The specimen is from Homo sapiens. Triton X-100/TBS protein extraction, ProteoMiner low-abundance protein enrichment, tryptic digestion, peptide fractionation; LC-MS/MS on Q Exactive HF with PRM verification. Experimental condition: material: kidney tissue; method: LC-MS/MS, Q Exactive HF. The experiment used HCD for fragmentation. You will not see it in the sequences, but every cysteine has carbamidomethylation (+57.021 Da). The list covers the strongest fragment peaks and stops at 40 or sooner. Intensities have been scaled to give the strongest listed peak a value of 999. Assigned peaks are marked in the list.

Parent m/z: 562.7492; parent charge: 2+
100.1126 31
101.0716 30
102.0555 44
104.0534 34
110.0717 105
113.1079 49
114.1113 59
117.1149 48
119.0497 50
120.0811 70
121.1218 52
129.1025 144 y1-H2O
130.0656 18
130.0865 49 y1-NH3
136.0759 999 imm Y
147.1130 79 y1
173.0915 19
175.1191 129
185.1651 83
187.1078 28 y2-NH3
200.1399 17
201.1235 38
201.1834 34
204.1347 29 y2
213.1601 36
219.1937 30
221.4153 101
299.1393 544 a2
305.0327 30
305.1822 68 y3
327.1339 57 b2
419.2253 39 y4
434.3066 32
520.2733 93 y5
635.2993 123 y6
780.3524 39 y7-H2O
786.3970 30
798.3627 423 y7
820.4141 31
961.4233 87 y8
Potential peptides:
1. YYYDTNTGK, probability 99%
Chemical formula: C51H69N11O18
Mass error: +1.5 ppm
Protein match: Olfactomedin-4 (OLFM4, Q6UX06)
Organism: Homo sapiens
Measured neutral mass: 1123.484 Da
Residues the ladder does not order: none